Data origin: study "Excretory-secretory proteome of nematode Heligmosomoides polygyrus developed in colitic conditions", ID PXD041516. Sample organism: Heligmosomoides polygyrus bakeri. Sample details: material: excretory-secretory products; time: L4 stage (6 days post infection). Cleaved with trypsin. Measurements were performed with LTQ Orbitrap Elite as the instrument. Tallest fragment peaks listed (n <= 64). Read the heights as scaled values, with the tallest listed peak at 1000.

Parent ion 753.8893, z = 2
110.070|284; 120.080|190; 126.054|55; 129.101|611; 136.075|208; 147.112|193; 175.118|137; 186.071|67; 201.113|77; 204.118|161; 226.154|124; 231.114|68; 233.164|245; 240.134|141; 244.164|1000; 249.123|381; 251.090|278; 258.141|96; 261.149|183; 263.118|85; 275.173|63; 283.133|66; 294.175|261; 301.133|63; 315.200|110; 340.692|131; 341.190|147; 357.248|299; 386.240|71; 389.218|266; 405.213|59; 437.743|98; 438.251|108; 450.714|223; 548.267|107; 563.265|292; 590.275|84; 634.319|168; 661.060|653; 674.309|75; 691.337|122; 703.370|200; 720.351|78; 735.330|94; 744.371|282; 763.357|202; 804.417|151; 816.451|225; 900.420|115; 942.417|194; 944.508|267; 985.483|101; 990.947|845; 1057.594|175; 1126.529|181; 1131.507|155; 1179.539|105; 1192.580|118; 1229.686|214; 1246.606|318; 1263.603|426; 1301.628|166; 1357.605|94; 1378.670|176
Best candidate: KC[+45.9877]TALQITSEAAPK
Reliability: 99%
Modified residues: methylthio (MMTS) blocking on C2; Matched intensity: 36%; Cleavages seen: 10 of 13; Source protein: LLGL domain-containing protein (HPBE_LOCUS19016, A0A183GAH0); Residues: 227-240; Organism: Heligmosomoides polygyrus; Observed mass: 1505.764 Da
Peaks accounted for: 129.101 (y(1)-H2O), 147.112 (y(1)), 226.154 (y(2)-H2O), 240.134 (int. AAP), 244.164 (y(2)), 315.200 (y(3)), 386.240 (y(4)), 563.265 (b(5)), 674.309 (b(6)-NH3), 691.337 (b(6)), 703.370 (y(7)), 804.417 (b(7)), 816.451 (y(8)), 944.508 (y(9)), 1057.594 (y(10)), 1192.580 (b(11)), 1229.686 (y(12)), 1263.603 (b(12)), 1378.670 (y(13))